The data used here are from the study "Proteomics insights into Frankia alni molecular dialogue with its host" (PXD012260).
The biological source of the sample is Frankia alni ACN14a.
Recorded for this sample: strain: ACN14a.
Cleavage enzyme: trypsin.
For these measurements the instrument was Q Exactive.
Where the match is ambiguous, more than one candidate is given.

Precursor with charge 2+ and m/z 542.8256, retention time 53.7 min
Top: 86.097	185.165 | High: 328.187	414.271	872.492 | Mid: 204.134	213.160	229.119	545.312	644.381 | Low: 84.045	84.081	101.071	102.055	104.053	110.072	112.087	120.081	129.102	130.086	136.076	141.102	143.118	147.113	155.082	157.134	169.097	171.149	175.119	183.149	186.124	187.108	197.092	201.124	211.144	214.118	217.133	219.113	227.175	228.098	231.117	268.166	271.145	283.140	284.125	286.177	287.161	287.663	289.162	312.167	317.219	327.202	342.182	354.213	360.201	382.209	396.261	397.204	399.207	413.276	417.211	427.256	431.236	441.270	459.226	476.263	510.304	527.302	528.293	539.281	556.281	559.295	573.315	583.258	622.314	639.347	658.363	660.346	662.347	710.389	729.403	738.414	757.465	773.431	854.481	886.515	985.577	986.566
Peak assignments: {"84.08": "imm. K-NH3", "86.10": "imm. L/I", "104.05": "imm. M", "129.10": "y1-H2O", "130.09": "y1-NH3", "147.11": "y1", "183.15": "int PI-CO", "185.17": "a2", "186.12": "y2-H2O", "187.11": "y2-NH3", "201.12": "int ID-CO", "204.13": "y2", "211.14": "int PI", "213.16": "b2", "229.12": "int ID", "231.12": "int VM", "268.17": "int PIG", "317.22": "y3", "328.19": "b3", "342.18": "int MPI", "396.26": "y4-H2O", "399.21": "int MPIG", "413.28": "a4", "414.27": "y4", "441.27": "b4", "459.23": "int DLVM", "545.31": "y5", "644.38": "y6", "757.47": "y7", "854.48": "y8-H2O", "872.49": "y8", "985.58": "y9"}
Peptide: VIDLVMPIGK 0.99
Modifications: none | Elemental formula: C50H89N11O13S | Monoisotopic mass: 1083.6362 Da | Precursor mass error: +0.4 ppm | From protein: Transcription termination factor Rho (rho, Q0RD98) | Neutral mass: 1083.637 Da